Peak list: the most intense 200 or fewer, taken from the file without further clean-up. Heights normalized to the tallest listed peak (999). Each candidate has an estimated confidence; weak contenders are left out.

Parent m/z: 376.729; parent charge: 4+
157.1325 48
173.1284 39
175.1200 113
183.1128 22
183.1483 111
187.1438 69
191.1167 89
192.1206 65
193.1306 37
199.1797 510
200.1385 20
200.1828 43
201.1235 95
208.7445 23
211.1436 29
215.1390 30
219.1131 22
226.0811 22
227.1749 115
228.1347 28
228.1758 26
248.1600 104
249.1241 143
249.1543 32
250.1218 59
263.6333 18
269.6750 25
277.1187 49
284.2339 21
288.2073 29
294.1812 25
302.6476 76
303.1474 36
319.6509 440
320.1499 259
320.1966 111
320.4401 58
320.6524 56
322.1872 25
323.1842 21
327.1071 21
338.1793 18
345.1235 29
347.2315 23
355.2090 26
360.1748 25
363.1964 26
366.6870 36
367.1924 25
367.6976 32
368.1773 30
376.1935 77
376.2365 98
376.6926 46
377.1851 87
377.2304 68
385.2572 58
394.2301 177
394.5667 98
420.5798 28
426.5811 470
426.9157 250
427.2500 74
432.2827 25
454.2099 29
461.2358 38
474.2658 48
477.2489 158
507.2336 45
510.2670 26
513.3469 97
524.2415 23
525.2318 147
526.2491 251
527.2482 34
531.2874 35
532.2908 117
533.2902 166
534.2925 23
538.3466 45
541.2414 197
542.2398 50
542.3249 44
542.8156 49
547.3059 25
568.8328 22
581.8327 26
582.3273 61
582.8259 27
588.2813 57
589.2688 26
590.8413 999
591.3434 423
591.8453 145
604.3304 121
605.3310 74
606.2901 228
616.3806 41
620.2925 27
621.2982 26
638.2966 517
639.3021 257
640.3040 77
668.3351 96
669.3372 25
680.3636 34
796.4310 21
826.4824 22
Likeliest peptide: ILPPTRPTDKPLR
P(correct): 99%
Could also be: none
Modifications: none; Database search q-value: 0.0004; Termini: one end was not made by the enzyme
Fragment ions: y1 (175.1200), y2 (288.2073), y3 (385.2572), y3++ (193.1306), y4 (513.3469), y7 (826.4824), y9++ (542.3249), y10++ (590.8413), y10+++ (394.2301), y11+++ (426.5811), b2 (227.1749), y10-H2O++ (581.8327), y10-NH3++ (582.3273), a2 (199.1797), internal-PTR (355.2090), internal-PTRPTD (668.3351), a2 isotope (200.1828), b2 isotope (228.1758), y10+++ isotope (394.5667), y11+++ isotope (426.9157), y11+++ 2nd isotope (427.2500), y10-NH3++ isotope (582.8259), y10++ isotope (591.3434), y10++ 2nd isotope (591.8453), internal-PTRPTD isotope (669.3372)

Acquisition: organism=Cricetulus griseus. Recorded for this sample: strain: CHO-K1 (monoclonal antibody producing); material: cells; medium: SFM-II; treatment: temperature shift to 31 °C. The proteins were cleaved with trypsin. These are HCD spectra acquired on Orbitrap Eclipse.